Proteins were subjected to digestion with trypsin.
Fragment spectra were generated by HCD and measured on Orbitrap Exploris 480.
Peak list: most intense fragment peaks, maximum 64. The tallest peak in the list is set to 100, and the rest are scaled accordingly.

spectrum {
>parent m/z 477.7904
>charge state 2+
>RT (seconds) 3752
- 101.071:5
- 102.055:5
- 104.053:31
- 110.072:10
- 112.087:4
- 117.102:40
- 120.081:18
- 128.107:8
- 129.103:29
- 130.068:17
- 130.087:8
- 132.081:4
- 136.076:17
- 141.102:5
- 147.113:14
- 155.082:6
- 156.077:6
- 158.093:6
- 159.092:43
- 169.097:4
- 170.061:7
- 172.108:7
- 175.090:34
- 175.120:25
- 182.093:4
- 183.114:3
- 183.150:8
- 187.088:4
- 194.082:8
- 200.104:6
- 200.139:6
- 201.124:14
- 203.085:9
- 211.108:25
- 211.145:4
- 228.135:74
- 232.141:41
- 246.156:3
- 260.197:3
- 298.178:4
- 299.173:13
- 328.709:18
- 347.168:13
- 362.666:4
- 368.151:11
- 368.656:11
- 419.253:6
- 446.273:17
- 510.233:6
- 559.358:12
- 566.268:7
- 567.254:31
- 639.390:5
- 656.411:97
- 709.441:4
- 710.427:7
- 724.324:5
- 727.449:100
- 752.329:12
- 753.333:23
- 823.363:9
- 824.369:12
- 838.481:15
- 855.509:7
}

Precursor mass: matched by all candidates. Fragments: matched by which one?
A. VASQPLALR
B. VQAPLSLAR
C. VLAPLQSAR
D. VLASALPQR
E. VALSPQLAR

Candidate B: VQAPLSLAR. The counts of b and y ions that match are 2 for A, 10 for B, 3 for C, 2 for D and 3 for E.

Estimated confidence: confident
Ions assigned:
Q immonium	101.071
R-NH3 immonium	112.087
internal AP-CO	141.102
y1-NH3	158.093
internal AP	169.097
internal QA-CO	172.108
y1	175.120
internal LS-H2O	183.114
internal PL-CO	183.150
internal QA	200.104
a2	200.139
internal LS	201.124
b2-NH3	211.108
internal PL	211.145
b2	228.135
y2	246.156
internal PLS	298.178
b3	299.173
y6^2	328.709
y8-H2O^2	419.253
y4	446.273
y5	559.358
y6-NH3	639.390
y6	656.411
y7-H2O	709.441
y7-NH3	710.427
y7	727.449
y8-NH3	838.481
y8	855.509